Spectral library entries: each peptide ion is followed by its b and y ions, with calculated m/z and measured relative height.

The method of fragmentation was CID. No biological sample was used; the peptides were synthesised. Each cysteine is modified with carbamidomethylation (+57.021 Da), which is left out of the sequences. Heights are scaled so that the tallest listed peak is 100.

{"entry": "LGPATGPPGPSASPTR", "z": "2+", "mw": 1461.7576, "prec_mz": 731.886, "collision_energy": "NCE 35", "peaks": [[268.166, 3, "b3+"], [276.167, 3, "y2+"], [339.203, 6, "b4+"], [373.219, 9, "y3+"], [386.701, 3, "y8++"], [435.227, 3, "y9++"], [440.250, 12, "b5+"], [460.251, 12, "y4+"], [483.754, 26, "y10++"], [497.272, 17, "b6+"], [512.265, 2, "y11++"], [531.289, 8, "y5+"], [562.788, 3, "y12++"], [594.325, 5, "b7+"], [598.307, 5, "y13++"], [618.321, 9, "y6+"], [646.833, 100, "y14++"], [675.344, 20, "y15++"], [691.377, 5, "b8+"], [715.373, 32, "y7+"], [748.399, 3, "b9+"], [772.395, 5, "y8+"], [869.448, 14, "y9+"], [932.484, 1, "b11+"], [966.500, 84, "y10+"], [1003.521, 6, "b12+"], [1023.522, 68, "y11+"], [1090.553, 7, "b13+"], [1124.569, 24, "y12+"], [1187.605, 2, "b14+"], [1195.607, 2, "y13+"], [1288.653, 3, "b15+"], [1292.659, 2, "y14+"]]}

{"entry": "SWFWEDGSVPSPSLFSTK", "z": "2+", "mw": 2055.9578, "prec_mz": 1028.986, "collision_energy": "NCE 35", "peaks": [[482.261, 2, "y4+"], [736.309, 2, "b5+"], [779.430, 8, "y7+"], [818.896, 3, "y15++"], [851.336, 2, "b6+"], [866.462, 2, "y8+"], [892.430, 4, "y16++"], [908.357, 2, "b7+"], [963.515, 100, "y9+"], [995.389, 4, "b8+"], [1062.583, 10, "y10+"], [1094.458, 15, "b9+"], [1149.615, 3, "y11+"], [1206.636, 5, "y12+"], [1278.543, 2, "b11+"], [1321.663, 5, "y13+"], [1450.706, 3, "y14+"], [1575.711, 1, "b14+"], [1636.785, 1, "y15+"], [1722.780, 2, "b15+"]]}

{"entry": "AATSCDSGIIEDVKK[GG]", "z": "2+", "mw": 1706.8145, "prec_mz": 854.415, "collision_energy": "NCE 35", "peaks": [[244.129, 1, "b3+"], [261.156, 14, "y1+"], [331.161, 2, "b4+"], [389.251, 30, "y2+"], [488.319, 51, "y3+"], [491.192, 2, "b5+"], [603.346, 30, "y4+"], [606.219, 12, "b6+"], [609.322, 2, "y10++"], [689.338, 6, "y11++"], [693.251, 26, "b7+"], [724.340, 4, "b14++"], [732.389, 71, "y5+"], [750.272, 7, "b8+"], [783.377, 39, "y13++"], [818.896, 15, "y14++"], [845.473, 100, "y6+"], [863.356, 9, "b9+"], [958.557, 27, "y7+"], [976.440, 12, "b10+"], [1015.578, 24, "y8+"], [1102.610, 24, "y9+"], [1105.483, 10, "b11+"], [1217.637, 17, "y10+"], [1220.510, 18, "b12+"], [1319.578, 14, "b13+"], [1377.668, 9, "y11+"], [1447.673, 9, "b14+"], [1464.700, 4, "y12+"]]}

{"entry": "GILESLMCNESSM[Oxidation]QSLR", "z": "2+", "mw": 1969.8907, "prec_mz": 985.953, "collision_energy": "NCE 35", "peaks": [[288.203, 4, "y2+"], [375.235, 18, "y3+"], [413.239, 5, "b4+"], [500.271, 5, "b5+"], [503.294, 38, "y4+"], [613.356, 21, "b6+"], [614.258, 9, "y10++"], [650.329, 21, "y5+"], [679.779, 2, "y11++"], [736.321, 4, "y12++"], [737.361, 52, "y6+"], [744.396, 25, "b7+"], [779.837, 9, "y13++"], [824.393, 95, "y7+"], [844.358, 59, "y14++"], [900.900, 39, "y15++"], [904.427, 20, "b8+"], [953.436, 45, "y8+"], [957.442, 34, "y16++"], [1018.470, 9, "b9+"], [1067.479, 59, "y9+"], [1147.512, 45, "b10+"], [1227.509, 100, "y10+"], [1234.544, 25, "b11+"], [1321.576, 7, "b12+"], [1358.550, 82, "y11+"], [1468.612, 20, "b13+"], [1471.634, 14, "y12+"], [1558.666, 16, "y13+"], [1596.670, 20, "b14+"], [1683.702, 9, "b15+"], [1687.708, 4, "y14+"], [1796.786, 20, "b16+"]]}

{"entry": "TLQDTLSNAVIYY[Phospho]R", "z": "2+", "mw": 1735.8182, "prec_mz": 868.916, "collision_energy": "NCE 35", "peaks": [[343.198, 6, "b3+"], [418.149, 21, "y2+"], [458.225, 9, "b4+"], [489.726, 1, "y7++"], [559.272, 7, "b5+"], [581.212, 100, "y3+"], [589.784, 6, "y9++"], [640.308, 3, "y10++"], [672.356, 19, "b6+"], [694.296, 81, "y4+"], [697.821, 8, "y11++"], [759.388, 9, "b7+"], [761.851, 30, "y12++"], [793.364, 37, "y5+"], [818.393, 17, "y13++"], [944.468, 19, "b9+"], [978.444, 25, "y7+"], [1043.537, 28, "b10+"], [1065.476, 69, "y8+"], [1156.621, 29, "b11+"], [1178.561, 22, "y9+"], [1279.608, 14, "y10+"], [1319.684, 16, "b12+"], [1394.635, 14, "y11+"], [1562.714, 5, "b13+"]]}

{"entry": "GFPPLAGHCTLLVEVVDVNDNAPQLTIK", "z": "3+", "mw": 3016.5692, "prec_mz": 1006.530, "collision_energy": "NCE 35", "peaks": [[361.245, 8, "y3+"], [389.206, 1, "b8++"], [469.221, 2, "b9++"], [474.329, 4, "y4+"], [557.299, 2, "y10++"], [583.324, 2, "b6+"], [602.387, 3, "y5+"], [606.833, 5, "y11++"], [640.345, 2, "b7+"], [664.346, 4, "y12++"], [682.363, 4, "b13++"], [699.440, 55, "y6+"], [713.880, 4, "y13++"], [746.884, 9, "b14++"], [770.477, 15, "y7+"], [777.404, 3, "b8+"], [796.419, 19, "b15++"], [827.936, 3, "y15++"], [845.953, 15, "b16++"], [877.470, 5, "y16++"], [884.520, 14, "y8+"], [903.466, 29, "b17++"], [934.012, 7, "y17++"], [937.435, 1, "b9+"], [953.001, 42, "b18++"], [990.554, 4, "y18++"], [999.547, 5, "y9+"], [1038.483, 2, "b10+"], [1041.078, 4, "y19++"], [1067.536, 23, "b20++"], [1113.590, 39, "y10+"], [1121.093, 4, "y20++"], [1124.557, 8, "b21++"], [1151.567, 33, "b11+"], [1160.076, 100, "b22++"], [1189.623, 2, "y21++"], [1208.602, 6, "b23++"], [1212.658, 17, "y11+"], [1218.134, 3, "y22++"], [1253.652, 2, "y23++"], [1264.651, 8, "b12+"], [1272.631, 17, "b24++"], [1310.194, 5, "y24++"], [1327.685, 23, "y12+"], [1329.173, 36, "b25++"], [1363.719, 6, "b13+"], [1379.697, 22, "b26++"], [1407.247, 2, "y26++"], [1426.754, 9, "y13+"], [1436.239, 17, "b27++"], [1492.762, 4, "b14+"], [1591.830, 3, "b15+"], [1654.865, 3, "y15+"], [1690.899, 2, "b16+"], [1904.994, 1, "b18+"]]}

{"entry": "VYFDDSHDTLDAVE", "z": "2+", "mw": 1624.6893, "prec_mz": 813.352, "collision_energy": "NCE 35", "peaks": [[247.129, 2, "y2+"], [433.193, 1, "y4+"], [608.752, 6, "y11++"], [640.261, 8, "b5+"], [654.773, 19, "b11++"], [682.286, 7, "y12++"], [690.291, 100, "b12++"], [739.825, 77, "b13++"], [1080.427, 2, "b9+"], [1193.511, 6, "b10+"], [1216.496, 3, "y11+"], [1308.538, 5, "b11+"], [1363.565, 1, "y12+"], [1379.575, 20, "b12+"], [1478.643, 2, "b13+"]]}

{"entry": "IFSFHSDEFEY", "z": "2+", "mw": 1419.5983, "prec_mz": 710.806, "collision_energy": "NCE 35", "peaks": [[261.160, 4, "b2+"], [311.124, 5, "y2+"], [348.192, 1, "b3+"], [360.179, 1, "b6++"], [458.192, 5, "y3+"], [495.260, 6, "b4+"], [537.214, 15, "y8++"], [555.748, 5, "b9++"], [580.730, 4, "y9++"], [587.235, 6, "y4+"], [620.269, 100, "b10++"], [632.319, 6, "b5+"], [654.264, 9, "y10++"], [702.262, 15, "y5+"], [719.351, 2, "b6+"], [789.294, 4, "y6+"], [834.378, 3, "b7+"], [926.353, 3, "y7+"], [963.421, 22, "b8+"], [1073.421, 2, "y8+"], [1110.489, 34, "b9+"], [1160.453, 16, "y9+"], [1239.532, 38, "b10+"]]}

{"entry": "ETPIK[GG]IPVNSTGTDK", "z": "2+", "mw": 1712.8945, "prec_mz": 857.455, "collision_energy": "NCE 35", "peaks": [[328.150, 1, "b3+"], [420.209, 1, "y4+"], [441.234, 1, "b4+"], [516.272, 3, "y10++"], [521.257, 2, "y5+"], [608.289, 3, "y6+"], [637.341, 6, "y11++"], [647.854, 3, "b11++"], [683.372, 7, "b5+"], [722.332, 5, "y7+"], [742.409, 100, "y13++"], [784.402, 1, "b14++"], [792.933, 5, "y14++"], [796.456, 12, "b6+"], [821.400, 2, "y8+"], [918.453, 93, "y9+"], [992.578, 1, "b8+"], [1031.537, 27, "y10+"], [1273.675, 6, "y11+"], [1567.796, 2, "b14+"]]}

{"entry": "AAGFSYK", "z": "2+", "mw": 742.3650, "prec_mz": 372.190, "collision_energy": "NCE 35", "peaks": [[143.081, 22, "b2+"], [200.103, 2, "b3+"], [336.671, 2, "y6++"], [347.171, 2, "b4+"], [397.208, 5, "y3+"], [544.277, 4, "y4+"], [601.298, 100, "y5+"], [672.335, 7, "y6+"]]}

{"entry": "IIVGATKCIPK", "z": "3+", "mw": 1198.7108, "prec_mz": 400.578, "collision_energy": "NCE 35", "peaks": [[227.175, 40, "b2+"], [244.166, 3, "y2+"], [326.244, 3, "b3+"], [383.265, 1, "b4+"], [409.234, 2, "y7++"], [437.744, 15, "y8++"], [478.784, 5, "b9++"], [487.279, 100, "y9++"], [517.280, 3, "y4+"], [543.821, 52, "y10++"]]}

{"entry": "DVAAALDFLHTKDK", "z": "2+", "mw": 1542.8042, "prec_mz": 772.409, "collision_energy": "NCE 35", "peaks": [[262.140, 11, "y2+"], [286.140, 23, "b3+"], [357.177, 22, "b4+"], [390.235, 7, "y3+"], [428.214, 37, "b5+"], [444.751, 2, "y7++"], [491.282, 30, "y4+"], [502.264, 5, "y8++"], [527.272, 2, "b10++"], [541.298, 22, "b6+"], [558.806, 6, "y9++"], [577.796, 3, "b11++"], [594.325, 26, "y10++"], [628.341, 51, "y5+"], [629.843, 45, "y11++"], [641.843, 12, "b12++"], [656.325, 49, "b7+"], [665.362, 95, "y12++"], [699.357, 57, "b13++"], [714.896, 31, "y13++"], [741.425, 71, "y6+"], [803.393, 20, "b8+"], [888.494, 100, "y7+"], [916.477, 16, "b9+"], [1003.521, 89, "y8+"], [1053.536, 32, "b10+"], [1116.605, 69, "y9+"], [1154.584, 20, "b11+"], [1187.642, 47, "y10+"], [1258.679, 16, "y11+"], [1282.679, 24, "b12+"], [1329.716, 8, "y12+"], [1397.706, 19, "b13+"]]}

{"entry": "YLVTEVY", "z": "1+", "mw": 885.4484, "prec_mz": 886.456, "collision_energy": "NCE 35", "peaks": [[277.155, 2, "b2+"], [281.150, 1, "y2+"], [376.223, 7, "b3+"], [477.271, 5, "b4+"], [511.240, 6, "y4+"], [606.313, 45, "b5+"], [610.308, 3, "y5+"], [705.382, 100, "b6+"]]}